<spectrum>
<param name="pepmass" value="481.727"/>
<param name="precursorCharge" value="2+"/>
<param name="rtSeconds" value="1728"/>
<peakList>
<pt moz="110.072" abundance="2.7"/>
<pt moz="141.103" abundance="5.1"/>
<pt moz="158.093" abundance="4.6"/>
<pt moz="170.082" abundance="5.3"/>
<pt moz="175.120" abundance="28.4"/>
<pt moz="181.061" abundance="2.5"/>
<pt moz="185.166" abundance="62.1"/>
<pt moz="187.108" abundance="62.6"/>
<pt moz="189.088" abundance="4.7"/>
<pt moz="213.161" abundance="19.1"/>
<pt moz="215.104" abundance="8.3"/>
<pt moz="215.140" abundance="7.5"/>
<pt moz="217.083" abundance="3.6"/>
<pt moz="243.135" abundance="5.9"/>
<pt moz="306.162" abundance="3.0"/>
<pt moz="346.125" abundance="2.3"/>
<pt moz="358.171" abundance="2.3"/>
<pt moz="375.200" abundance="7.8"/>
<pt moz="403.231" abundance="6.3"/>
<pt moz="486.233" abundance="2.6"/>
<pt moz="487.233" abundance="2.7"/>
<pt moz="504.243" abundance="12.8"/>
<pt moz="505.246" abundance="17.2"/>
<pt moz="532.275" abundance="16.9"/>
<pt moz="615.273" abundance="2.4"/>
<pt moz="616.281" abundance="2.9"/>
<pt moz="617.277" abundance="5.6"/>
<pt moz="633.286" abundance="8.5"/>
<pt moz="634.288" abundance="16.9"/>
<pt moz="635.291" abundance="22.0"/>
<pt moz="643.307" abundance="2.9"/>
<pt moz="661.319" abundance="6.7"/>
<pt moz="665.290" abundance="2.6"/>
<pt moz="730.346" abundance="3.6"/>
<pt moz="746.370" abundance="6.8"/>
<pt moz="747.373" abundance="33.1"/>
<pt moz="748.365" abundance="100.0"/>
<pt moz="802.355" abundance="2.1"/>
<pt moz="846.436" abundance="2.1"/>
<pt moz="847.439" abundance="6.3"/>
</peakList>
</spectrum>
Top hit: N[+0.9840]VSEELDR (high, 99%)
Mods: deamidation on N1
Elemental formula: C38H63N11O18
Theoretical neutral mass: 961.4353 Da
Backbone bonds with an ion: 5 of 7
From protein: Splicing factor 3B subunit 3 (SF3B3, Q15393)
Position in protein: 1192-1199
Order not fixed by the main ion series: N1-V2, L6-D7
Ion assignments: 158.09 y1-NH3; 175.12 y1; 187.11 a2; 215.10 b2; 346.13 int. SEE; 403.23 y3; 532.28 y4; 643.31 y5-H2O; 661.32 y5; 730.35 y6-H2O

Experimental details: Species sampled: Homo sapiens. The protein sample was treated with trypsin for digestion. Ions fragmented via HCD.